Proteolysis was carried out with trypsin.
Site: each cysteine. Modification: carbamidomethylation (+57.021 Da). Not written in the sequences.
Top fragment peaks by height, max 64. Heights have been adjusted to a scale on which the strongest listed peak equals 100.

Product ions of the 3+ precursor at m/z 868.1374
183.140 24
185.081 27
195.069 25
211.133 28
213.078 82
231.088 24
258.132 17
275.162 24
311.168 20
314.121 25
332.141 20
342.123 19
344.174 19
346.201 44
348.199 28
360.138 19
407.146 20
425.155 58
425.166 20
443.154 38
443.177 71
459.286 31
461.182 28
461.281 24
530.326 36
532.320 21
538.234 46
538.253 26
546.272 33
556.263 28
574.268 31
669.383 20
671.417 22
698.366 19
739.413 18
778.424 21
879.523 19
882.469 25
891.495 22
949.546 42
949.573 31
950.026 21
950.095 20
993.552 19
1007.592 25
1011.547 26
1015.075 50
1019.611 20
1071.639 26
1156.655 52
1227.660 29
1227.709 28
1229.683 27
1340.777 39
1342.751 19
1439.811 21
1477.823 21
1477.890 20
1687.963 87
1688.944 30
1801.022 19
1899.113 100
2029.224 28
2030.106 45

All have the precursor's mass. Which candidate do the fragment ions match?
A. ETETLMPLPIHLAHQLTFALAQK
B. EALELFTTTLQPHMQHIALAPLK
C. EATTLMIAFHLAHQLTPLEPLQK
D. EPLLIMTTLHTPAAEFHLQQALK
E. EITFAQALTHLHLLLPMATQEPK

Choose A, ETETLMPLPIHLAHQLTFALAQK. A count of matched b and y ions gives 14 for A, 0 for B, 0 for C, 1 for D and 0 for E.

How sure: 99%
Fragment ions: 332.141 (a3); 342.123 (b3-18); 346.201 (y3); 348.199 (int PIH); 360.138 (b3); 443.177 (b4-18); 459.286 (y4); 461.182 (b4); 461.281 (int LPIH); 530.326 (y5); 532.320 (int PIHLA); 546.272 (a5); 556.263 (b5-18); 574.268 (b5); 669.383 (int PIHLAH); 671.417 (int PLPIHL); 739.413 (y13^2+); 949.546 (y17^2+); 1015.075 (y18^2+); 1156.655 (y10); 1227.660 (y11); 1340.777 (y12); 1477.823 (y13); 1687.963 (y15); 1801.022 (y16)